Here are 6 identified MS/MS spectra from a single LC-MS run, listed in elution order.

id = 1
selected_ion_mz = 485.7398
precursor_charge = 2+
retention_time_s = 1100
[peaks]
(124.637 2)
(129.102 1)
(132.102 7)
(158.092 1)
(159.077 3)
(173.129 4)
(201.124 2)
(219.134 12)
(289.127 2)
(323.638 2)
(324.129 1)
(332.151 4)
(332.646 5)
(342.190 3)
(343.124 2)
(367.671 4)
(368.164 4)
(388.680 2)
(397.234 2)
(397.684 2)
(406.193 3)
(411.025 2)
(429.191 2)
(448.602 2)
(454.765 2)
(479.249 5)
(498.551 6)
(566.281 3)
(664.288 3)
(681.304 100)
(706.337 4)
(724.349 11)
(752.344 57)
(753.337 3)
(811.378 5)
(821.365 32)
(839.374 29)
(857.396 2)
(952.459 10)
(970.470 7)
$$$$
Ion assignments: 132.10 (y1 +L) | 219.13 (y2 +S) | 342.19 (b3 +NAR) | 479.25 (b4 +H) | 566.28 (b5 +S) | 681.30 (b6 +D) | 752.34 (b7 +A) | 839.37 (b8 +S) | 201.12 (y2-H2O) | 664.29 (b6-NH3) | 332.15 (b6-H2O++) | 332.65 (b6-NH3++) | 367.67 (b7-H2O++) | 368.16 (b7-NH3++) | 821.37 (b8-H2O) | 158.09 (a2) | 724.35 (a7) | 811.38 (a8) | 970.47 (prec) | 159.08 (AS internal)
Peptide candidates:
1. NARHSDASL (0.99)

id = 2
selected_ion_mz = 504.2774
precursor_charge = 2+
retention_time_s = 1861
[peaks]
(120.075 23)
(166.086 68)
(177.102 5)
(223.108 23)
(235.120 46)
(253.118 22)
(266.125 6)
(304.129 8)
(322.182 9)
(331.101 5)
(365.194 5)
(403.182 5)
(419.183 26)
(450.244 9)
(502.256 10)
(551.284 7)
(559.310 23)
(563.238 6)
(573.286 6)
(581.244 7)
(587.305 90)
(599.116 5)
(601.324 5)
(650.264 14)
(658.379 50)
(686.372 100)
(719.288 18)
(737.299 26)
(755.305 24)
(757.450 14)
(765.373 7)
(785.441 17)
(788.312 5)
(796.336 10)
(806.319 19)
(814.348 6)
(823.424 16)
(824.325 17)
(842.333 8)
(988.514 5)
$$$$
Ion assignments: 166.09 (y1 +F) | 223.11 (y2 +G) | 823.42 (y7) | 450.24 (b4) | 587.31 (b5 +H) | 686.37 (b6 +V) | 785.44 (b7 +V) | 559.31 (a5) | 658.38 (a6) | 757.45 (a7) | 266.13 (HQ internal) | 365.19 (QHV internal) | 403.18 (HQH internal)
Peptide candidates:
1. LAHQHVVGF (0.98)

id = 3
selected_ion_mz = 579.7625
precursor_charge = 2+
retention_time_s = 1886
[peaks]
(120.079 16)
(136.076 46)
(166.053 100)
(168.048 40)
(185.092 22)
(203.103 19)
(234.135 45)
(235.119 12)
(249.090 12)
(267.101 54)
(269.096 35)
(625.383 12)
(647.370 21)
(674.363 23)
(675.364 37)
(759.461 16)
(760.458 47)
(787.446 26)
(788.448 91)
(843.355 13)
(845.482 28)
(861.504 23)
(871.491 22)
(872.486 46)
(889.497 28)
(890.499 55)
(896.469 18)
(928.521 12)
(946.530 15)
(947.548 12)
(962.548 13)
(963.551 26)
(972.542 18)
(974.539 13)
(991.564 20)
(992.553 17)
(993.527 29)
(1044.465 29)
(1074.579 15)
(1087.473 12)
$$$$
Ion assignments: 166.05 (y1 +M[Oxidation]) | 843.36 (y7) | 1087.47 (y9 +PF) | 120.08 (immonium F) | 136.08 (immonium Y)
Peptide candidates:
1. APFGEKEAYM[Oxidation] (0.90)

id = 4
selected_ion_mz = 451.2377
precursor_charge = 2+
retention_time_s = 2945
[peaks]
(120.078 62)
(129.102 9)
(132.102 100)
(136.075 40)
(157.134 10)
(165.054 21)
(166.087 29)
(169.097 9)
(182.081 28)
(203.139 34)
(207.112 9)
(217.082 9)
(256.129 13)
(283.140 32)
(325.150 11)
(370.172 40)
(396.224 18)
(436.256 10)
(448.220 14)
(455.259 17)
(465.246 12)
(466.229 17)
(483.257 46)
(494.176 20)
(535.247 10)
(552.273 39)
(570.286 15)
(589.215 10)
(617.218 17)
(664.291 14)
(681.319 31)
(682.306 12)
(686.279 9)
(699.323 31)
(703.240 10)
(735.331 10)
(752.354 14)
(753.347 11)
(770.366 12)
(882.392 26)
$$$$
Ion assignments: 132.10 (y1 +L) | 203.14 (y2 +A) | 256.13 (b3 +SPA) | 370.17 (b4 +N) | 483.26 (b5 +L) | 570.29 (b6 +S) | 699.32 (b7 +E) | 770.37 (b8 +A) | 465.25 (b5-H2O) | 466.23 (b5-NH3) | 552.27 (b6-H2O) | 681.32 (b7-H2O) | 682.31 (b7-NH3) | 752.35 (b8-H2O) | 753.35 (b8-NH3) | 455.26 (a5) | 169.10 (PA internal) | 217.08 (SE internal) | 283.14 (PAN internal) | 396.22 (PANL internal)
Peptide candidates:
1. SPANLSEAL (0.99)

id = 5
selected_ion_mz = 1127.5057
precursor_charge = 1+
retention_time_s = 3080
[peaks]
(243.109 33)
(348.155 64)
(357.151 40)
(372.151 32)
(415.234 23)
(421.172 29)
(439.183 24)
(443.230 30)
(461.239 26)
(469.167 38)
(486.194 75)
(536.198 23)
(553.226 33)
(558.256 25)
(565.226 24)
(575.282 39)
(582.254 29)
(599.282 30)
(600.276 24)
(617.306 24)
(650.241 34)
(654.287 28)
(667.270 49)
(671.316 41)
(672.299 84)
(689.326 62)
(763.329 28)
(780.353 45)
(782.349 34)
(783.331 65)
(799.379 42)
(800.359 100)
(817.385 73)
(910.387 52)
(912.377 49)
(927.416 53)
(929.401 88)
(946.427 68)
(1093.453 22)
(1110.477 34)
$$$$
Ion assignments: 439.18 (y3 +QEY) | 553.23 (y4 +N) | 667.27 (y5 +N) | 780.35 (y6 +L) | 927.42 (y7 +F) | 348.16 (b3 +EAF) | 461.24 (b4 +L) | 575.28 (b5 +N) | 689.33 (b6 +N) | 817.39 (b7 +Q) | 946.43 (b8 +E) | 421.17 (y3-H2O) | 536.20 (y4-NH3) | 650.24 (y5-NH3) | 763.33 (y6-NH3) | 910.39 (y7-NH3) | 443.23 (b4-H2O) | 558.26 (b5-NH3) | 671.32 (b6-H2O) | 672.30 (b6-NH3) | 799.38 (b7-H2O) | 800.36 (b7-NH3) | 929.40 (b8-NH3) | 1110.48 (prec-NH3) | 243.11 (NQ internal) | 357.15 (NNQ internal) | 372.15 (NQE internal) | 486.19 (NNQE internal)
Peptide candidates:
1. EAFLNNQEY (0.99)

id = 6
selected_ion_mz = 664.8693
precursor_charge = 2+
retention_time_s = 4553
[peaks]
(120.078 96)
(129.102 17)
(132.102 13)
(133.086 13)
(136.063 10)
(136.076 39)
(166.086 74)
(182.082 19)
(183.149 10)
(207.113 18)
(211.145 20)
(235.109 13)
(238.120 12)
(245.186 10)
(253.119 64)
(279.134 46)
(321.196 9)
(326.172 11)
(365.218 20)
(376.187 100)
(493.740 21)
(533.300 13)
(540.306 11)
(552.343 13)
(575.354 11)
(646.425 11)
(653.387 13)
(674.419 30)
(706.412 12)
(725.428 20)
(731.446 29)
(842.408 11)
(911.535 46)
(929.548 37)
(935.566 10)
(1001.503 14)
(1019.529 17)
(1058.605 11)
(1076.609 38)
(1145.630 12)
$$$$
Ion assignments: 166.09 (y1 +F) | 253.12 (y2 +S) | 1019.53 (y10) | 211.15 (b2 +LP) | 575.35 (b6) | 674.42 (b7 +V) | 731.45 (b8 +G) | 929.55 (b10 +PT) | 1076.61 (b11 +F) | 235.11 (y2-H2O) | 1001.50 (y10-H2O) | 911.54 (b10-H2O) | 1058.61 (b11-H2O) | 1145.63 (b12-H2O) | 183.15 (a2) | 646.43 (a7) | 365.22 (VPPA internal)
Peptide candidates:
1. LPVPPAVGPTFSF (0.99)

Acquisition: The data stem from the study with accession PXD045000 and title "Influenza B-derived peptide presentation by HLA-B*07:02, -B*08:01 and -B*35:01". Taxon: Homo sapiens. Conditions of this sample: strain: C1R.B*35:01; material: B-lymphoblastoid cells; genotype: transfected with HLA-B*35:01; treatment: uninfected; extract: HLA class I peptides immunopurified with W6/32 antibody; fraction: pool 6. The samples were not digested with a protease. Instrument of acquisition: Q Exactive.